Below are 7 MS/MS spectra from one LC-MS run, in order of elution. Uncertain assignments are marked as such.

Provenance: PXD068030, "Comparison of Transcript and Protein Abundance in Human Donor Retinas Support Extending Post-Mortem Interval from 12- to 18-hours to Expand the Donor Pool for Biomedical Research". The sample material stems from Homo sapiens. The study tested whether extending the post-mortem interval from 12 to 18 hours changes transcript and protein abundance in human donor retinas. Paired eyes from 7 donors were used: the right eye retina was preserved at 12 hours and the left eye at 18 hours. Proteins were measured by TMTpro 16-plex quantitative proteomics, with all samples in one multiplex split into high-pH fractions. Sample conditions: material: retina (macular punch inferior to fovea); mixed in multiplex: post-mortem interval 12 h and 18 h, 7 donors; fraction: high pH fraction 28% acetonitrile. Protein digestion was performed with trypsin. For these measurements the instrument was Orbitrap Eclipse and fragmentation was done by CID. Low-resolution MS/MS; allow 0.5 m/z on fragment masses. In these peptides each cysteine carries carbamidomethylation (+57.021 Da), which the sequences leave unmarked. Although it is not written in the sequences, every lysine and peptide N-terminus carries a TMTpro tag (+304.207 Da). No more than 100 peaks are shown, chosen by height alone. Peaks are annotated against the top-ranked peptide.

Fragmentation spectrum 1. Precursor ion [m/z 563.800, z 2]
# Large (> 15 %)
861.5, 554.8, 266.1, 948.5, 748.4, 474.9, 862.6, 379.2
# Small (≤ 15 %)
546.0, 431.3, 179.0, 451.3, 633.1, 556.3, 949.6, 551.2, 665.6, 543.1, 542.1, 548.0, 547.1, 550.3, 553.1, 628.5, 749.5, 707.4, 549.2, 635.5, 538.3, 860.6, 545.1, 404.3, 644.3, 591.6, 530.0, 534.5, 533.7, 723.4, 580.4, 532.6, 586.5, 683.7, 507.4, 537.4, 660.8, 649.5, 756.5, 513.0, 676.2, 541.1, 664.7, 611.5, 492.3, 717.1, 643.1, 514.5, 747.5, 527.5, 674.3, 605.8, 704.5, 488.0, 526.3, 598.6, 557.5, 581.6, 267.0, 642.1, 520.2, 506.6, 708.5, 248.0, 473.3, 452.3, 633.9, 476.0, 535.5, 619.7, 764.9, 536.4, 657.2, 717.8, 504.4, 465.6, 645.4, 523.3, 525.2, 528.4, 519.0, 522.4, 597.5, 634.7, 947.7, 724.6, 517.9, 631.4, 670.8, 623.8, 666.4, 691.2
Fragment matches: y_1 +C (179.0), y_2 +S (266.1), y_3 +L (379.2), y_4 +L (492.3), y_6 +CA (723.4), b_1 +V (404.3), b_4 +CAL (748.4), b_5 +L (861.5), b_6 +S (948.5), y_2-18 (248.0), precursor-18^2 (554.8), b_4 M+1 (749.5), b_5 M+1 (862.6), b_6 M+1 (949.6)
Best match: VCALLSC - probable
Molecular formula: C41[13C]7H84N10[15N]2O14S2
Species: Homo sapiens
Specificity: one end was not made by the enzyme

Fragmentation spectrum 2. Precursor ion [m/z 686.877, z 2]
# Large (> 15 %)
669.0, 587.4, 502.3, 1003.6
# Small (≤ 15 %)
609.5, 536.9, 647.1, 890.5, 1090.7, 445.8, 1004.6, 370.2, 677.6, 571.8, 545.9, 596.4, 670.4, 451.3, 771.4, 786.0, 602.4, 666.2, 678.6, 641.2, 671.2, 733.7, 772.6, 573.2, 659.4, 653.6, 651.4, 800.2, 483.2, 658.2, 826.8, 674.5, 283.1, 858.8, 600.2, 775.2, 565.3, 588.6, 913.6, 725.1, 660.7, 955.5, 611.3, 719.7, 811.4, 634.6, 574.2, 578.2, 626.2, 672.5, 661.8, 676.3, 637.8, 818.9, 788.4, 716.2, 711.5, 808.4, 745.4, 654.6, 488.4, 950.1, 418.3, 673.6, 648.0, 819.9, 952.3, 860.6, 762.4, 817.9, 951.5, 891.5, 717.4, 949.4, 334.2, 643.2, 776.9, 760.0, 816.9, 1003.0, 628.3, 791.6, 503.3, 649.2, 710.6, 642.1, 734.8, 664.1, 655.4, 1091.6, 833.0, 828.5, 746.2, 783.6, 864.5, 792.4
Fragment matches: y_2 +TY (283.1), y_3 +S (370.2), y_4 +I (483.2), y_6 +GA (611.3), y_7 +C (771.4), y_9 +AI (955.5), b_3 +IAI (602.4), b_6 +CGA (890.5), b_7 +I (1003.6), b_8 +S (1090.7), b_6 M+1 (891.5), b_7 M+1 (1004.6), b_8 M+1 (1091.6)
Best match: IAICGAISTY - probable
Molecular formula: C55[13C]7H102N12[15N]2O18S
Species: Homo sapiens
Specificity: one end was not made by the enzyme

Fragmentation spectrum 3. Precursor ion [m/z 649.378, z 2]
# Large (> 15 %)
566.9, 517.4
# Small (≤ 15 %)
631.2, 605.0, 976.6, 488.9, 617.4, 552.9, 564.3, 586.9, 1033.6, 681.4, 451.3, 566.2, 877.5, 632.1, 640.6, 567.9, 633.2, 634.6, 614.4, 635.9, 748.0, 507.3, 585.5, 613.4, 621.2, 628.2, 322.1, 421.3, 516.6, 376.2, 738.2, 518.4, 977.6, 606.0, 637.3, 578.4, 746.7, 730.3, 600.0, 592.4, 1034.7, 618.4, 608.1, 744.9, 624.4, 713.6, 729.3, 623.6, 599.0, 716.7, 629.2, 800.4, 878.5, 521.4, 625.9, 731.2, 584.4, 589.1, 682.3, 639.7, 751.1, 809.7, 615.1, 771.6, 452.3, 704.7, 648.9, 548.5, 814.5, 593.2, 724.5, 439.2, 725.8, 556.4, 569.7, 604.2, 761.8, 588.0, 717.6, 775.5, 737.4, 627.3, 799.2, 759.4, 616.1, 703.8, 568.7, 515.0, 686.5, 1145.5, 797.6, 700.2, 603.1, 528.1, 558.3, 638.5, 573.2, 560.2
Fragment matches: y_6 (681.4), b_3 +LAQ (617.4), b_5 +PY (877.5), b_6 +V (976.6), b_7 +G (1033.6), y_5-18 (566.2), precursor-18^2 (640.6), b_3 M+1 (618.4), y_6 M+1 (682.3), b_5 M+1 (878.5), b_6 M+1 (977.6), b_7 M+1 (1034.7)
Best match: LAQPYVGVF - probable
Molecular formula: C57[13C]7H97N11[15N]2O15
Species: Homo sapiens
Specificity: one end was not made by the enzyme

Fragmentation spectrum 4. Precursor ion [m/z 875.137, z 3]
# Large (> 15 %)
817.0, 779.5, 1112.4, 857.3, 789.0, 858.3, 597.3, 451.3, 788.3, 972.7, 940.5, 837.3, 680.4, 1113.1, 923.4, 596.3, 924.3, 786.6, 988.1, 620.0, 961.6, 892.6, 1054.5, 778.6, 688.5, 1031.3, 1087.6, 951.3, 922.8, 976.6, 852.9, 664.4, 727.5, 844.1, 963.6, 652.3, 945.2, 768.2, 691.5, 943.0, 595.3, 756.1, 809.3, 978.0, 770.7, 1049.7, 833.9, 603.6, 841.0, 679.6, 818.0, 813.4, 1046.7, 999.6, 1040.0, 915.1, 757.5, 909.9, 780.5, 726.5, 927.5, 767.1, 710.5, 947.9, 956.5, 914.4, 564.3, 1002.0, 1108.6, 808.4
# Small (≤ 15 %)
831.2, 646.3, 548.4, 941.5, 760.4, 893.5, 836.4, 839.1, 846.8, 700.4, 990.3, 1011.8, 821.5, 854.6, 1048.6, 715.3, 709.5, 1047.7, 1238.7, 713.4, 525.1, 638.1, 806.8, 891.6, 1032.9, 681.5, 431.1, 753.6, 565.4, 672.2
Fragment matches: y_1 +K (451.3), y_3 +N[Deamidated]N (680.4), y_4 +V (779.5), y_5 +I (892.6), y_7 +GV (1048.6), y_14^2 (951.3), b_5 (836.4), b_6 +Y (999.6), b_11^2 (788.3), b_12^2 +G (817.0), b_14^2 +VI (923.4), b_15^2 +V (972.7), a_3 or y_2-17 (548.4), y_3 M+1 (681.5), y_4 M+1 (780.5), y_5 M+1 (893.5)
Best match: DGVFLYFEDNAGVIVN[Deamidated]NK - likely / DGVFLYFEDNAGVIVNN[Deamidated]K - unlikely / DGVFLYFEDN[Deamidated]AGVIVNNK - unlikely
Species: Homo sapiens

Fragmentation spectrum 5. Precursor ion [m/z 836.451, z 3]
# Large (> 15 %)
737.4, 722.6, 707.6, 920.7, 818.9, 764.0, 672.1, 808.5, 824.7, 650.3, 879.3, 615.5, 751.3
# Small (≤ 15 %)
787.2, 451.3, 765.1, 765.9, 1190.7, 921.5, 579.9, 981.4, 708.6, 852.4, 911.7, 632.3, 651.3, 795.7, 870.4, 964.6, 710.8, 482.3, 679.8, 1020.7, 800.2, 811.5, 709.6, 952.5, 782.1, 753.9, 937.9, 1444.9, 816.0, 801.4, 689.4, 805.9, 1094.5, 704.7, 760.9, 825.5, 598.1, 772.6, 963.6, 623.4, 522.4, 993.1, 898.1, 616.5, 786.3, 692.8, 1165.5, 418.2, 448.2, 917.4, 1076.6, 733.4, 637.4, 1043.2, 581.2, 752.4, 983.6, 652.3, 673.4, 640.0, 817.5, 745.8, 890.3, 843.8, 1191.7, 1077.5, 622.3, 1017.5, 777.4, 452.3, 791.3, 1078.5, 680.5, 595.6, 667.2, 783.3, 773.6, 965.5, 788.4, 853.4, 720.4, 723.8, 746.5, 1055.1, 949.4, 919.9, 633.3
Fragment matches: y_3 +LCR (448.2), y_5 +N[Deamidated]S (650.3), y_6 +T (751.3), y_7 +T (852.4), y_8 +E (981.4), y_9 +L (1094.5), y_10 +A (1165.5), y_11^2 +L (640.0), b_4 (720.4), b_5 +P (817.5), b_8^2 +LDL (579.9), b_9^2 +A (615.5), b_10^2 +L (672.1), b_11^2 +A (707.6), b_12^2 +L (764.0), b_14^2 +ET (879.3), y_5-18 (632.3), b_15-18^2 (920.7), y_5 M+1 (651.3), y_6 M+1 (752.4), y_7 M+1 (853.4)
Best match: TLSNPLDLALALETTN[Deamidated]SLCR - probable
Molecular formula: C101[13C]7H184N26[15N]2O37S
Species: Homo sapiens

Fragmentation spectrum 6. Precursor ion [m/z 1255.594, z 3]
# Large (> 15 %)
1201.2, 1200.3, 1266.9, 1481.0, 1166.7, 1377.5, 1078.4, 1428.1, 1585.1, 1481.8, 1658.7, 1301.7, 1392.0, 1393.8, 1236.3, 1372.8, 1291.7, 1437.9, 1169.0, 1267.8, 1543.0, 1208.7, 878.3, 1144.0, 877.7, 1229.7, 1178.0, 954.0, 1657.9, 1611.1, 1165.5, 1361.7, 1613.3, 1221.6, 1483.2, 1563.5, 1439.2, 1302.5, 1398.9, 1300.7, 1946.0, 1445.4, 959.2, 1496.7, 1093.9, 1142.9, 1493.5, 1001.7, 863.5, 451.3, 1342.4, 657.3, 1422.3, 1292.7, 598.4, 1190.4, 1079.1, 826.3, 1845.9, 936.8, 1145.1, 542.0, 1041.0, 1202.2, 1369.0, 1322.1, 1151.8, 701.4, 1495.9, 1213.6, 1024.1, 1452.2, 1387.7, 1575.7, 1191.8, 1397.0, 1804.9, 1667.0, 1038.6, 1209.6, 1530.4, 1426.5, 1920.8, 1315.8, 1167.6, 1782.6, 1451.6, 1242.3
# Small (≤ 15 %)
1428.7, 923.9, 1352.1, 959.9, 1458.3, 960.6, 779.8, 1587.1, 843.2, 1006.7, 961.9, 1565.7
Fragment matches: y_1 +K (451.3), y_2 +F (598.4), y_8 (1266.9), y_10 +DV (1481.0), y_14^2 (1041.0), y_17^2 +FDE (1236.3), b_11^2 (843.2), b_14^2 +CYF (1078.4), b_15^2 +E (1142.9), b_16^2 +D (1200.3), b_11-18 (1667.0), b_22-18^2 (1493.5), y_13^2 or y_5-17 (960.6), y_8 M+1 (1267.8), y_10 M+1 (1481.8)
Best match: HVLFEDTFFDECYFEDVTSTDTYFK selected as M+1 - confident
Molecular formula: C162[13C]14H245N31[15N]4O54S
Species: Homo sapiens

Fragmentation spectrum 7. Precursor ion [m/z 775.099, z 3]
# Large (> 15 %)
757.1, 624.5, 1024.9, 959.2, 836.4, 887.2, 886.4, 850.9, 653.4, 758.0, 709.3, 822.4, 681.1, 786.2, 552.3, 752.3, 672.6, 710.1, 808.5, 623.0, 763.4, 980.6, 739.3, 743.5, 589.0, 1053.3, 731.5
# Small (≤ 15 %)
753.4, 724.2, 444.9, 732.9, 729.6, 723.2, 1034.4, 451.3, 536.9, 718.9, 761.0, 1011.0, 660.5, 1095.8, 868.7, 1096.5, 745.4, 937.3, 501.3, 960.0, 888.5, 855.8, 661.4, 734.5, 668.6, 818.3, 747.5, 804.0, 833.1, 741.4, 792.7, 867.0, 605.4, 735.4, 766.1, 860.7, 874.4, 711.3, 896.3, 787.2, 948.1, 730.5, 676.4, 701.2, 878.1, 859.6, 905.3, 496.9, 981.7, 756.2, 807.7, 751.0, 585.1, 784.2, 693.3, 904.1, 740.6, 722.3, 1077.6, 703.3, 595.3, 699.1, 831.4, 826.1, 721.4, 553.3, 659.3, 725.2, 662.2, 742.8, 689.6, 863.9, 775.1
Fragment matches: y_4 (552.3), y_5 +T (653.4), y_6 +V (752.3), y_8 +DL (980.6), b_9^2 (623.0), b_10^2 +V (672.6), b_13^2 +DLV (836.4), b_16^2 +TYI (1024.9), b_15-18^2 (959.2), y_4 M+1 (553.3), y_8 M+1 (981.7)
Best match: VQENLLAN[Deamidated]GVDLVTYITR - possible